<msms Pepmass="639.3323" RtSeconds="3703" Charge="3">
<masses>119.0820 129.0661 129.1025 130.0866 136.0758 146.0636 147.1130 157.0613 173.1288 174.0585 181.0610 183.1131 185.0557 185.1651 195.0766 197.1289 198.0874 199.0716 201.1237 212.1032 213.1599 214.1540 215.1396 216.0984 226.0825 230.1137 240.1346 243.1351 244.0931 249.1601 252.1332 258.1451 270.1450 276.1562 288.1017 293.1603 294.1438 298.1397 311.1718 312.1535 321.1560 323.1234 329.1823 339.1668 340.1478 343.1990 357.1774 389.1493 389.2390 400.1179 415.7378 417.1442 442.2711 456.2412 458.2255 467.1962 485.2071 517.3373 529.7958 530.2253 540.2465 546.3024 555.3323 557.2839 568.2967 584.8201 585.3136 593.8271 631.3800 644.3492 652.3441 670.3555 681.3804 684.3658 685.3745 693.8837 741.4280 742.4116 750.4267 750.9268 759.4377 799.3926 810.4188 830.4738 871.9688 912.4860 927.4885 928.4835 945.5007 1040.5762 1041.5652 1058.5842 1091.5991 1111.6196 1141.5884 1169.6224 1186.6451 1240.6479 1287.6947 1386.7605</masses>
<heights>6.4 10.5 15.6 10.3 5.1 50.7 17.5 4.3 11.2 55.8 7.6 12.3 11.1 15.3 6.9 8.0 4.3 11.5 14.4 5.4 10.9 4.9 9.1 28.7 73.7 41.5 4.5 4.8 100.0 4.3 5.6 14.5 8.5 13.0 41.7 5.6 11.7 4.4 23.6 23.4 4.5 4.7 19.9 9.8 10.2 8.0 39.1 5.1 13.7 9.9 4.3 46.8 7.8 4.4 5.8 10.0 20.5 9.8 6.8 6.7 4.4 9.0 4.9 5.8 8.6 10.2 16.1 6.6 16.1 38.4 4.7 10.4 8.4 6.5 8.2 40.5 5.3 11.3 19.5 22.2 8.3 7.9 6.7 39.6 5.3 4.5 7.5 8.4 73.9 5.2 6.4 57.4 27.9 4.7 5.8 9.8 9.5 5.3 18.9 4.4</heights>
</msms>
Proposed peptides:
1) [Acetyl]-MNEIVTQIDAQNKLEK	confident, 99%
Precursor error: +1.6 ppm
Explained intensity: 78%
Precursor neutral mass: 1914.975 Da
Ion assignments: y(1)-18 129.1025, y(1)-17 130.0866, a(1) 146.0636, y(1) 147.1130, internal VT-28 173.1288, b(1) 174.0585, internal VT-18 183.1131, internal IV-28 185.1651, internal VT 201.1237, internal TQ-18 212.1032, internal IV 213.1599, internal EI-28 215.1396, internal NE-28 216.0984, internal NE-18 226.0825, internal TQ 230.1137, internal EI 243.1351, internal NE 244.0931, y(2)-18 258.1451, y(2) 276.1562, b(2) 288.1017, internal VTQ-18 311.1718, internal VTQ 329.1823, internal NEI-18 339.1668, internal TQI 343.1990, internal NEI 357.1774, a(3) 389.1493, y(3) 389.2390, b(3)-17 400.1179, y(7)^2+ 415.7378, b(3) 417.1442, internal TQID 458.2255, y(4) 517.3373, y(9)^2+ 529.7958, b(4) 530.2253, y(10)-18^2+ 584.8201, y(10)-17^2+ 585.3136, y(10)^2+ 593.8271, y(5) 631.3800, y(11)^2+ 644.3492, y(12)-17^2+ 685.3745, y(12)^2+ 693.8837, y(6)-18 741.4280, y(6)-17 742.4116, y(13)^2+ 750.4267, y(13)^2+ 13C 750.9268, y(6) 759.4377, y(7) 830.4738, y(15)^2+ 871.9688, y(8)-18 927.4885, y(8)-17 928.4835, y(8) 945.5007, y(9)-18 1040.5762, y(9)-17 1041.5652, y(9) 1058.5842, y(10)-17 1169.6224, y(10) 1186.6451, y(11) 1287.6947, y(12) 1386.7605

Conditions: The sample was prepared from Homo sapiens. How were the ions fragmented? By HCD.